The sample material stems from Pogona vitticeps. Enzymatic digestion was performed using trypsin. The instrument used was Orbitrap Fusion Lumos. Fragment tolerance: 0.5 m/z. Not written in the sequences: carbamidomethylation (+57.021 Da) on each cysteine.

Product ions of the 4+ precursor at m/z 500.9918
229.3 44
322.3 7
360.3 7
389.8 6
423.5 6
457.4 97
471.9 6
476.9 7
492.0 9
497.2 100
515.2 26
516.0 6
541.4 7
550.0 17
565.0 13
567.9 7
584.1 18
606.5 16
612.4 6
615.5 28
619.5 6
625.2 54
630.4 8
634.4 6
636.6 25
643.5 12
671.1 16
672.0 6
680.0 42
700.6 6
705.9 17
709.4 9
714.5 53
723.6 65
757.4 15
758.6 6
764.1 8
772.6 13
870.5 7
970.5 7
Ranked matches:
- KGDENRPDGEMESVPKGR, probability 99%
Calculated monoisotopic mass: 1999.9382 Da
Precursor error: -0.0 ppm
Bonds covered: 9 of 17
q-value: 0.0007
Protein: Eukaryotic translation initiation factor 4B (EIF4B, A0A6J0SHE3)
Location: 536-553
Organism: Pogona vitticeps
Residues whose order the peaks leave open: G2-D3, E4-R6, P7-E10, K16-R18
Marked peaks: 229.3 -> y4^2+, 322.3 -> y6^2+, 360.3 -> y3, 457.4 -> y4, 550.0 -> b10^2+, 567.9 -> y15^3+, 615.5 -> b11^2+, 625.2 -> y17^3+, 643.5 -> y6, 671.1 -> b12-18^2+, 680.0 -> b12^2+, 700.6 -> b6, 714.5 -> b13-18^2+, 723.6 -> b13^2+, 764.1 -> b14-18^2+, 772.6 -> y7